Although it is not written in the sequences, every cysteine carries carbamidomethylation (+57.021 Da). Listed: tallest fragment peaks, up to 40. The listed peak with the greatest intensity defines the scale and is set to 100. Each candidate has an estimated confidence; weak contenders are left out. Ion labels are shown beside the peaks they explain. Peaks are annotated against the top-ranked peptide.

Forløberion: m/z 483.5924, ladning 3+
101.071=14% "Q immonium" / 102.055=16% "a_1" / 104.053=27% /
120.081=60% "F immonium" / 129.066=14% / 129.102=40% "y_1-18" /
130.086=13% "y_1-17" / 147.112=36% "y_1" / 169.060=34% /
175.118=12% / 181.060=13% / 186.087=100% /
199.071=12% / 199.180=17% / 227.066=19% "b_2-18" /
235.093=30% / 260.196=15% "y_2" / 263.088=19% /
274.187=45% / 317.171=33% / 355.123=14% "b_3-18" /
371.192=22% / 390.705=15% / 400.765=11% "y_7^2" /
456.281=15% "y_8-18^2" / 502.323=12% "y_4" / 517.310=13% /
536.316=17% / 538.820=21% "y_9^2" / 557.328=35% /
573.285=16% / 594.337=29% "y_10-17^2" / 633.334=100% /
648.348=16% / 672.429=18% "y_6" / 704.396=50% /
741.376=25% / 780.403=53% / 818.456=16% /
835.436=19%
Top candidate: EDQFEKGLEILK, probability 0.99
Mods: none
Chemical formula: C65H105N15O22
Error: -0.3 ppm
Intensity explained: 31%
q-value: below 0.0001
Order not fixed by the main ion series: E1-Q3, F4-E5, G7-L8, E9-I10

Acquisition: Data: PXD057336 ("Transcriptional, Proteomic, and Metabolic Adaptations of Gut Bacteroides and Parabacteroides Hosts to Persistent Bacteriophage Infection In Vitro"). Protein cleavage by trypsin. Acquisition details: instrument Orbitrap Exploris 480, fragmentation HCD.